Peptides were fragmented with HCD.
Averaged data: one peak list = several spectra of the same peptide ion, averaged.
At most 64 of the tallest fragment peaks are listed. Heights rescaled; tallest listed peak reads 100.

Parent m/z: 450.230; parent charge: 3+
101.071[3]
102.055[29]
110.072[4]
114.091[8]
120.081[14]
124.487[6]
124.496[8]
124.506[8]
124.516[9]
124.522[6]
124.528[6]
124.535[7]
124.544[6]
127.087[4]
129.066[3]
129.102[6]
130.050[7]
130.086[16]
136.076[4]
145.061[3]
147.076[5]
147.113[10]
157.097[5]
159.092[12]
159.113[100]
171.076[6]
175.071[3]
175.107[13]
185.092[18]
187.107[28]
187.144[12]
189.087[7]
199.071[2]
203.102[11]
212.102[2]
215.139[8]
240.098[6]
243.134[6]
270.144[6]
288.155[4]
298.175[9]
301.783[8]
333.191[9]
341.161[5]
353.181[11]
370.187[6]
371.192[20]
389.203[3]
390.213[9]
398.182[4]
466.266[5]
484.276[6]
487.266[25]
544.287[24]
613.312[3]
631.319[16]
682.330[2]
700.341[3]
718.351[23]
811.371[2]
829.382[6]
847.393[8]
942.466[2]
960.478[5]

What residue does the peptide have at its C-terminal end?
K, that is, lysine.

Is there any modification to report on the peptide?
None to report.

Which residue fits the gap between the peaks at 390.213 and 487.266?
The interval measures 97.053 and matches proline (P), residue mass 97.053.

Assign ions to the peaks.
{"159.113": "a2+", "102.055": "imm. E", "187.107": "b2+", "487.266": "y4+", "544.287": "y5+", "371.192": "b4-H2O+", "185.092": "int TT-H2O", "130.086": "y1-NH3+", "175.107": "int TT-CO", "187.144": "int TL-CO", "159.092": "imm. W", "203.102": "int TT", "147.113": "y1+", "390.213": "y3+", "333.191": "y2+", "215.139": "int TL", "847.393": "y8+", "270.144": "b3-H2O+", "829.382": "y8-H2O+", "243.134": "int LE", "129.102": "y1-H2O+", "484.276": "b5-H2O+", "147.076": "int SS-CO", "341.161": "int PGW", "960.478": "y9+", "288.155": "b3+", "398.182": "int GPGW", "389.203": "b4+", "613.312": "b6-H2O+", "175.071": "int SS", "145.061": "int SG", "212.102": "int GPG", "942.466": "y9-H2O+"}

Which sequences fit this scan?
{"SVTTLESSGPGWK": "very strong, 99%"}

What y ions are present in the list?
y1, y2, y3, y4, y5, y8 and y9.

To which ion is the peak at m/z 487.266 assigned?
m/z 487.266 is y4+: the last 4 residues (PGWK), charge 1+.